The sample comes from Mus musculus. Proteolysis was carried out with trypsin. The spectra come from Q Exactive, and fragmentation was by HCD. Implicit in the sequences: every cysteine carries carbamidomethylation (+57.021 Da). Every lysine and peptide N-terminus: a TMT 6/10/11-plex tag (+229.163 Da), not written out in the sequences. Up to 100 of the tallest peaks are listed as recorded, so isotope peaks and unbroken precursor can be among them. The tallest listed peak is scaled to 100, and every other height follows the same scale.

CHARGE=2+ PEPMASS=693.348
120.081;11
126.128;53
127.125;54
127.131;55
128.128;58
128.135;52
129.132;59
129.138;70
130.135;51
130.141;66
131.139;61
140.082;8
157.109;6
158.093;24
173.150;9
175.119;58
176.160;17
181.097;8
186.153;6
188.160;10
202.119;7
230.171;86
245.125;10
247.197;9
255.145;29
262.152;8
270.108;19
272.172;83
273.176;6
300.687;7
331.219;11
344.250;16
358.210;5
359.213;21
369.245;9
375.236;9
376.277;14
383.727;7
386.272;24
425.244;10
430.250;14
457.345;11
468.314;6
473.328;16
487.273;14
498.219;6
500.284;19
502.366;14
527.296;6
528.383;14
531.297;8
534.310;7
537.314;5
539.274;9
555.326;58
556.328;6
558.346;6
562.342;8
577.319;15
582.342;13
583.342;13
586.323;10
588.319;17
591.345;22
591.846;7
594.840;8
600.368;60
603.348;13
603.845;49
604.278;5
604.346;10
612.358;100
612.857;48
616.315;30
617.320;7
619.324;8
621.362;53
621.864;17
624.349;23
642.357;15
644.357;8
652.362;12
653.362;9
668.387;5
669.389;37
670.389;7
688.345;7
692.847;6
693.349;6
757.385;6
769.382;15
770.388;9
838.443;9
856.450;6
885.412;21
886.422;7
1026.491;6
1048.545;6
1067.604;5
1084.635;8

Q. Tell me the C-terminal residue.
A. Arginine (R).

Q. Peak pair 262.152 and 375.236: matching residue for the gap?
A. They sit 113.084 apart, and that matches leucine or isoleucine (L/I) (residue mass 113.084).

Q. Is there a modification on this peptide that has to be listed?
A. Yes, the peptide carries phosphorylation on S4 and oxidation on M6.

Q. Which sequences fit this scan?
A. {"RVDS[Phospho]PM[Oxidation]LSR": "very high, 99%"}

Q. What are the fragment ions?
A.
ion	m/z
reporter	126.128
reporter	127.125
reporter	127.131
reporter	128.128
reporter	128.135
reporter	129.132
reporter	129.138
reporter	130.135
reporter	130.141
reporter	131.139
y(1)-H2O	157.109
y(1)-NH3	158.093
y(1)	175.119
cleaved tag	230.171
y(2)-NH3	245.125
y(2)	262.152
y(3)-NH3	358.210
y(3)	375.236
b(5)-H3PO4^2	383.727
b(1)	386.272
a(2)	457.345
b(2)-NH3	468.314
y(5)-CH4SO	555.326
y(5)-CH4SO+i	556.328
b(3)-NH3	583.342
b(3)	600.368
y(5)	619.324
prec-H3PO4^2	644.357
b(4)-H3PO4	669.389
b(4)-H3PO4+i	670.389
y(6)-H3PO4	688.345
prec^2	693.349

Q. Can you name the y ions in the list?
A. y1, y2, y3 and y5.